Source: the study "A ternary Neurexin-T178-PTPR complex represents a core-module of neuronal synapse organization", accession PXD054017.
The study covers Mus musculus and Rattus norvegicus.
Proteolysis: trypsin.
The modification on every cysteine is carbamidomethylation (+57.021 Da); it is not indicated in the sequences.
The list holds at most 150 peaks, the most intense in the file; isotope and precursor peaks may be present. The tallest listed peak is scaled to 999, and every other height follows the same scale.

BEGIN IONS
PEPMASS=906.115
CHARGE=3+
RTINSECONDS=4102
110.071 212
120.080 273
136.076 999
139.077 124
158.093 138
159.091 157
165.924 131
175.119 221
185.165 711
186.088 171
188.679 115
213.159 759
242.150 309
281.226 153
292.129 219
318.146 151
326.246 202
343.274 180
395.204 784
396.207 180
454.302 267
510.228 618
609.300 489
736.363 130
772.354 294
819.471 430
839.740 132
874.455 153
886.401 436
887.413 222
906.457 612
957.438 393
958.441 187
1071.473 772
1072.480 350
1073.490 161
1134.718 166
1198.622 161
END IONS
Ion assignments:
136.076 → immonium Y
158.093 → y(1)-NH3
175.119 → y(1)
185.165 → a(2)
186.088 → int NA
213.159 → b(2)
242.150 → int LQ
318.146 → int GIM(ox)
326.246 → b(3)
395.204 → y(3)
396.207 → y(3) isotope
454.302 → b(4)
510.228 → y(4)
609.300 → y(5)
772.354 → y(6)
886.401 → y(7)
957.438 → y(8)
958.441 → y(8) isotope
1071.473 → y(9)
1072.480 → y(9) isotope
1073.490 → y(9) 2nd isotope
Top hit: VILQPLEGIM(ox)GSDYINANYVDGYR
Match probability: 90%
Other possibilities: none found
Matched intensity: 71%; Neutral mass: 2715.323 Da; Order not shown by the fragments: V1-I2, P5-I15, G22-Y23